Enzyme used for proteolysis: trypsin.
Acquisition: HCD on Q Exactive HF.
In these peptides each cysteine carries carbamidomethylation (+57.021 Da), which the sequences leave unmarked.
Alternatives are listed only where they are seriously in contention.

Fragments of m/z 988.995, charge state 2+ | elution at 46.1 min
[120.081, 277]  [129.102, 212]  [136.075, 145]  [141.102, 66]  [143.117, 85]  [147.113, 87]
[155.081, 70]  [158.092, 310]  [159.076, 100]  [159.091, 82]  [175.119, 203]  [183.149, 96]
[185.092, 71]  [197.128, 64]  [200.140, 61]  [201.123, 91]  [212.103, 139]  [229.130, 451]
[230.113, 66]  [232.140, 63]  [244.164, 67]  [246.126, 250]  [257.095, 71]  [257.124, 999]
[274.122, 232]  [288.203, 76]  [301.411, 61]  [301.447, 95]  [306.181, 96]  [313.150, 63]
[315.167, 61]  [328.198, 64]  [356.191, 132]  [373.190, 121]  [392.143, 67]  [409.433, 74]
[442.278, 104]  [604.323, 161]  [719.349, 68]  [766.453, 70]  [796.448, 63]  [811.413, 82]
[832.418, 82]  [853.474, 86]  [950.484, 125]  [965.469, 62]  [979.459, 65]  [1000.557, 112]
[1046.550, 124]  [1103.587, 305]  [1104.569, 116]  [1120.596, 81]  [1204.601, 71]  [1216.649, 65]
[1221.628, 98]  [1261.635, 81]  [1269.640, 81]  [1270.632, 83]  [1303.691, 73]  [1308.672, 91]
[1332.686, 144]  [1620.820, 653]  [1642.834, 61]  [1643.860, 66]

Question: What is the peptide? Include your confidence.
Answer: LSSQEESIGTLLDGIVCR (0.90)

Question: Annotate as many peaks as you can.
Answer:
y1-17 158.09
y1 175.12
b2 201.12
y5 604.32
y6 719.35
y7 832.42
y9 1046.55
y10 1103.59
y11 1216.65
y12 1303.69
b16 1642.83

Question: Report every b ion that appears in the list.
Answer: b2 and b16.

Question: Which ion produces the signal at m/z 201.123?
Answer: The signal at m/z 201.123 is annotated b2: the first 2 residues (LS), charge 1+.

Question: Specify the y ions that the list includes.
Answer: y1, y5, y6, y7, y9, y10, y11 and y12.